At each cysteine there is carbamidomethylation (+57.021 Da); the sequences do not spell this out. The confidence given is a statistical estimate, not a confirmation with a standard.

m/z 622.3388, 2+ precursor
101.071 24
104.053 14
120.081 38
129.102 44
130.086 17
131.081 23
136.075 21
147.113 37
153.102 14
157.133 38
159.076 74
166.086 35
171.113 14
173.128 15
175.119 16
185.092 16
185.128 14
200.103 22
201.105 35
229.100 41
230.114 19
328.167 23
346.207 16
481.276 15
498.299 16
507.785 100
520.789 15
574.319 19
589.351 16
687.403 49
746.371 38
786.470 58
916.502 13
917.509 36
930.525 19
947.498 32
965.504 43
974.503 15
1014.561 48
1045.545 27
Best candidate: KLQQPPEGSIF
Confidence in the match: 90%
Monoisotopic mass: 1242.6608 Da | Protein match: UBC core domain-containing protein (MARPO_0077s0013, A0A2R6WLF9) | Residues: 134-144
Annotation: 166.086 (y1), 746.371 (y7), 498.299 (b4), 965.504 (b9), 481.276 (b4-17), 947.498 (b9-18), 101.071 (imm. Q), 120.081 (imm. F)

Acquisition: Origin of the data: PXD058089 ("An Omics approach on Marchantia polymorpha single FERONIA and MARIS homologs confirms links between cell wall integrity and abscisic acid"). organism=Marchantia polymorpha. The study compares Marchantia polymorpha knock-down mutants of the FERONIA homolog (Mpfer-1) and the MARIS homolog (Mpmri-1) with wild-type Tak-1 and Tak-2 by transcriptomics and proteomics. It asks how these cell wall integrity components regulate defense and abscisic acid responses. Protease: trypsin. For these measurements the instrument was Q Exactive Plus and fragmentation was done by HCD.